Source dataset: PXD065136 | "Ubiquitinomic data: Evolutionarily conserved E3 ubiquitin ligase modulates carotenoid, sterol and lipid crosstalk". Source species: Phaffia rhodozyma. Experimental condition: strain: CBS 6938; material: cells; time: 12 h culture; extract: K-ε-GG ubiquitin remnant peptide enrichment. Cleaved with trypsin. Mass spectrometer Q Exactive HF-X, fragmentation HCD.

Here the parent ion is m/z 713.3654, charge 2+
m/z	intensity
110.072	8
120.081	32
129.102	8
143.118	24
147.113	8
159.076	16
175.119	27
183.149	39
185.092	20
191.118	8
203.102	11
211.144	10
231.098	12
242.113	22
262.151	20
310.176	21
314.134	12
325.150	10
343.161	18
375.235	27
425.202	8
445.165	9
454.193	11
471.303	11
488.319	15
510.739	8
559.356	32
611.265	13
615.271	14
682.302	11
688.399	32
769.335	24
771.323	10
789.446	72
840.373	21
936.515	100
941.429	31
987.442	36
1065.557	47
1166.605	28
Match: ASTTEFTEAILSR [confident, 99%]
Modifications: none; Calculated monoisotopic mass: 1424.7147 Da; Precursor mass error: +1.1 ppm; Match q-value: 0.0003; Organism: Phaffia rhodozyma; Observed mass: 1424.716 Da
Interpreted peaks: 936.52 [y8]; 789.45 [y7]; 1065.56 [y9]; 120.08 [F immonium]; 559.36 [y5]; 688.40 [y6]; 1166.61 [y10]; 375.24 [y3]; 175.12 [y1]; 242.11 [b3-H2O]; 262.15 [y2]; 185.09 [int(TT-H2O)]; 343.16 [b4-H2O]; 159.08 [b2]; 488.32 [y4]; 231.10 [int(TE)]; 203.10 [int(TT)]